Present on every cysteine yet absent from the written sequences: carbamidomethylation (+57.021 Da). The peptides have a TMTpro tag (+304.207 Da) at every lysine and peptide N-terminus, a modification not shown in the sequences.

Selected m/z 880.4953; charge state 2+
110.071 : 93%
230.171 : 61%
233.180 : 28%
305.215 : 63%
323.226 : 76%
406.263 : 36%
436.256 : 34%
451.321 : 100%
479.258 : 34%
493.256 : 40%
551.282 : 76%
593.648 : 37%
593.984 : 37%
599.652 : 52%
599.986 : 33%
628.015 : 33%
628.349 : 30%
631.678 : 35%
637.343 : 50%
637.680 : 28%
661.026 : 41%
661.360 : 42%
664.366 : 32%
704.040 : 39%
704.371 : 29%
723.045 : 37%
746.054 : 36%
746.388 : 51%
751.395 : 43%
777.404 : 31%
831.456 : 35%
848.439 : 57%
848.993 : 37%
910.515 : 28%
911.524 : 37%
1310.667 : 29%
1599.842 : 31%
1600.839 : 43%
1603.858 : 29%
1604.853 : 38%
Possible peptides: {"MDLSVGSLSDK": "very strong, 99%"}
Mods: only the fixed ones
Error: +4.4 ppm
Explained intensity: 22%
Backbone bonds with an ion: 6 of 10
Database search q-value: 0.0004
Source protein: Trinucleotide repeat-containing gene 6B protein (TNRC6B, Q9UPQ9)
Location: 1083-1093
Taxon: Homo sapiens
Residues whose order the peaks leave open: G6-D10
Assignments:
- cleaved tag, 305.215
- b(1), 436.256
- y(1), 451.321
- b(2), 551.282
- b(3), 664.366
- b(4), 751.395
- y(6), 910.515

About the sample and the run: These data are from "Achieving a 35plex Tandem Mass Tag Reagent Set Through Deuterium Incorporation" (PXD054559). Sample origin: Homo sapiens. Recorded for this sample: material: cells. The protein sample was treated with trypsin for digestion. The spectra were recorded with HCD fragmentation.